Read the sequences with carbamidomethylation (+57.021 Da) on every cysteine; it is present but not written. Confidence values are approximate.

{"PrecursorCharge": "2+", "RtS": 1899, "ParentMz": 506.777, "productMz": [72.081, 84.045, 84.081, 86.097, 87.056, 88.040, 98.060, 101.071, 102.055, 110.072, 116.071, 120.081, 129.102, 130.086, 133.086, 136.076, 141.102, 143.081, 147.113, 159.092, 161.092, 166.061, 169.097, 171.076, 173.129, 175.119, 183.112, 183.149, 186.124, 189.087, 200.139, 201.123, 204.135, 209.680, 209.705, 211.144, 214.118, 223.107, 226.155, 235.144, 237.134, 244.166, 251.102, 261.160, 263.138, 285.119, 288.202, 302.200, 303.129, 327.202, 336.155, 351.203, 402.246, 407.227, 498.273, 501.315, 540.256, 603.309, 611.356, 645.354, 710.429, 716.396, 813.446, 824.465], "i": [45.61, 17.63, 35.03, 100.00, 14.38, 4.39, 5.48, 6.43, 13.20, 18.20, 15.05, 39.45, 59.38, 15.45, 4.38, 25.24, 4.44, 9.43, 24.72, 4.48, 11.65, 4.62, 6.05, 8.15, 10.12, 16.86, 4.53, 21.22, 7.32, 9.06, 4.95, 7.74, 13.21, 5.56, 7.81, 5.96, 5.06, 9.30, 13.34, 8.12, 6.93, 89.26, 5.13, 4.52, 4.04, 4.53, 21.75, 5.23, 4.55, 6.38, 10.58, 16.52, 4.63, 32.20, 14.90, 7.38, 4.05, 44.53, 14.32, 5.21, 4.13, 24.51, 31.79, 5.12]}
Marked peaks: y1 = 147.113; y2 = 204.135; y3 = 351.203; y4 = 498.273; y5 = 611.356; y6 = 710.429; y7 = 824.465; b2 = 189.087; b3 = 303.129; y1-H2O = 129.102; y1-NH3 = 130.086; y2-H2O = 186.124; b2-H2O = 171.076; b3-H2O = 285.119; a2 = 161.092; internal NVL = 327.202; immonium V = 72.081; immonium K-NH3 = 84.081; immonium L/I = 86.097; immonium N = 87.056; immonium F = 120.081
Candidates, best first: {"STNVLFFGK": "very strong"}
Modified residues: none
Molecular formula: C48H73N11O13
Calculated mass: 1011.5389 Da
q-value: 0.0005
Source protein: Serpin family A member 5 (SERPINA5, A0A452RLN7)
Location: 395-403
Observed mass: 1011.539 Da
Peptide ends: one end was not made by the enzyme
Residues the ladder does not order: S1-T2

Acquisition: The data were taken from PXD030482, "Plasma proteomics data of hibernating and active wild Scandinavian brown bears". The material is from Ursus arctos arctos. Experimental condition: material: blood plasma (EDTA); extract: 50K MWCO filter permeate. Digest: trypsin. Mass spectrometer Q Exactive HF, fragmentation HCD.